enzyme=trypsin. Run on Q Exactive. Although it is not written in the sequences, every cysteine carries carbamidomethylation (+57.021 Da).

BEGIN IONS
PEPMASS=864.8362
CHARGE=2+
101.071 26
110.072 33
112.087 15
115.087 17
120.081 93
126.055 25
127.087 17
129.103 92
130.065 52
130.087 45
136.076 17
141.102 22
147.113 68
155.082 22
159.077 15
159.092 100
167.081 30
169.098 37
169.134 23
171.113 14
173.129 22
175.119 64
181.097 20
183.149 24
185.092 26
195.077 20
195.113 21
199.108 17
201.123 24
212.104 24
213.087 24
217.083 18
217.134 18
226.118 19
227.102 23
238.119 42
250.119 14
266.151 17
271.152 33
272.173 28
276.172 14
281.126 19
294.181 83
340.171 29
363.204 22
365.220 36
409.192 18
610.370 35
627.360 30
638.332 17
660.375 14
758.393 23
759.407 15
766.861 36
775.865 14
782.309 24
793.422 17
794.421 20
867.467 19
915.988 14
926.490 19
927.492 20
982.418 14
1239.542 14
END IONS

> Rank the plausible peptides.
RNS(+79.97)S(+79.97)EEDISWAFK [0.95]

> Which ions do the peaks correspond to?
147.113  y1+
294.181  y2+
365.220  y3+
638.332  y5+
271.152  b2+
129.103  y1-H2O+
130.087  y1-NH3+
276.172  y2-H2O+
340.171  b3-H3PO4+
112.087  Imm-R-NH3
120.081  Imm-F
159.092  Imm-W

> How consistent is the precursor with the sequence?
Calculated m/z 864.8370 implies an error of -0.9 ppm.

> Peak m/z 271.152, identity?
mz=271.152; ion=b2+; description=the first 2 residues (RN), charge 1+